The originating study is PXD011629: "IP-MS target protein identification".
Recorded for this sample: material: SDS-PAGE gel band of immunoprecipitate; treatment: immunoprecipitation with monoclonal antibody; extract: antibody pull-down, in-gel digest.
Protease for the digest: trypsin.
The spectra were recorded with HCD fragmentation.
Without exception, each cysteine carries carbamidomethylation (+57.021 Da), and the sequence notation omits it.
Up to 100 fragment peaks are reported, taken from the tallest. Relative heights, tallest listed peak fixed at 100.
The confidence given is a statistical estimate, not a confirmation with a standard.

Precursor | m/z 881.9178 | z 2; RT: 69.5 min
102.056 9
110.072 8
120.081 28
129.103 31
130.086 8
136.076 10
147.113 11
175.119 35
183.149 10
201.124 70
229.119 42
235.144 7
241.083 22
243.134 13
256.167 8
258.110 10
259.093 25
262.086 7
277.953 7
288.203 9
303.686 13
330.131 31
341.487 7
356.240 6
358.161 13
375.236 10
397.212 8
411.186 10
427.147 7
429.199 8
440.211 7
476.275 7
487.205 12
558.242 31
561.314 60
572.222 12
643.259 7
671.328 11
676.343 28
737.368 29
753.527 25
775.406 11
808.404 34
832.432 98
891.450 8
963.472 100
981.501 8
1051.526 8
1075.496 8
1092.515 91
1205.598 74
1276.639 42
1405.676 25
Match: DLEEALEMGVDWSLR - confident, 99%
Modifications: none
Molecular formula: C76H119N19O27S
Theoretical neutral mass: 1761.8244 Da
Precursor mass error: -1.9 ppm
Matched intensity: 71%
Cleavages seen: 13 of 14
Measured neutral mass: 1761.821 Da
Interpreted peaks: 102.056 is imm E, 175.119 is y1, 201.124 is a2, 229.119 is b2, 241.083 is int. EE-H2O, 243.134 is int. LE, 259.093 is int. EE, 288.203 is y2, 330.131 is int. EEA, 358.161 is b3, 375.236 is y3, 487.205 is b4, 558.242 is b5, 561.314 is y4, 671.328 is b6, 676.343 is y5, 775.406 is y6, 832.432 is y7, 963.472 is y8, 1075.496 is y9-NH3, 1092.515 is y9, 1205.598 is y10, 1276.639 is y11, 1405.676 is y12